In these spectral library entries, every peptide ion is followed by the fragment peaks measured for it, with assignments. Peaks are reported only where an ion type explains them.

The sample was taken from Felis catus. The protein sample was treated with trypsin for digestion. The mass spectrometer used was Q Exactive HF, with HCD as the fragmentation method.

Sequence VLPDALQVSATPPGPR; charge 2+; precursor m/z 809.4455
m=157.1339 i=6.5 "internal AL-CO" / m=175.1197 i=6.8 "y1+" / m=185.0927 i=9.2 "internal PD-CO" / m=185.1287 i=21.4 "internal AL" / m=185.1650 i=33.3 "a2+" / m=213.0871 i=49.7 "internal PD"
m=213.1605 i=11.3 "b2+" / m=242.1507 i=9.0 "internal LQ" / m=284.1243 i=100.0 "internal PDA" / m=300.1556 i=6.5 "internal DAL" / m=397.2091 i=35.3 "internal LPDA" / m=496.2742 i=13.5 "b5+"
m=506.2751 i=20.2 "y5-NH3+" / m=523.2996 i=68.2 "y5+" / m=525.2668 i=31.0 "internal PDALQ" / m=624.3414 i=29.5 "y6+" / m=695.3849 i=22.0 "y7+" / m=782.4168 i=92.8 "y8+"
m=881.4851 i=70.4 "y9+" / m=992.5237 i=11.1 "y10-NH3+" / m=1009.5432 i=61.6 "y10+" / m=1122.6295 i=24.4 "y11+" / m=1193.6681 i=12.3 "y12+" / m=1308.6962 i=8.2 "y13+"
m=1405.7448 i=27.4 "y14+"
Confidence in the match: 99%

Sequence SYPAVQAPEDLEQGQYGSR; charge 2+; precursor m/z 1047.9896
m=169.0975 i=69.4 "internal PA" / m=175.1194 i=15.1 "y1+" / m=200.1027 i=4.7 "internal QA" / m=223.1072 i=15.4 "a2+" / m=228.1342 i=15.1 "internal VQ" / m=251.1028 i=10.5 "b2+"
m=268.1664 i=35.8 "internal PAV" / m=299.1720 i=8.4 "internal AVQ" / m=319.1723 i=8.3 "y3+" / m=330.1428 i=3.5 "b3-H2O+" / m=342.1299 i=4.7 "internal PED" / m=348.1558 i=8.9 "b3+"
m=396.2254 i=26.0 "internal PAVQ" / m=401.1811 i=9.8 "b4-H2O+" / m=419.1906 i=11.0 "b4+" / m=467.2630 i=16.1 "internal PAVQA" / m=482.2353 i=4.0 "y4+" / m=500.2508 i=4.7 "b5-H2O+"
m=518.2592 i=3.3 "b5+" / m=667.3148 i=9.3 "y6+" / m=795.3734 i=13.6 "y7+" / m=924.4125 i=8.6 "y8+" / m=1037.5001 i=24.2 "y9+" / m=1152.5248 i=4.7 "y10+"
m=1361.6062 i=4.8 "y12-NH3+" / m=1378.6267 i=100.0 "y12+" / m=1449.6680 i=34.0 "y13+" / m=1577.7201 i=21.1 "y14+" / m=1676.7896 i=8.9 "y15+" / m=1844.8527 i=4.5 "y17+"
Confidence in the match: 99%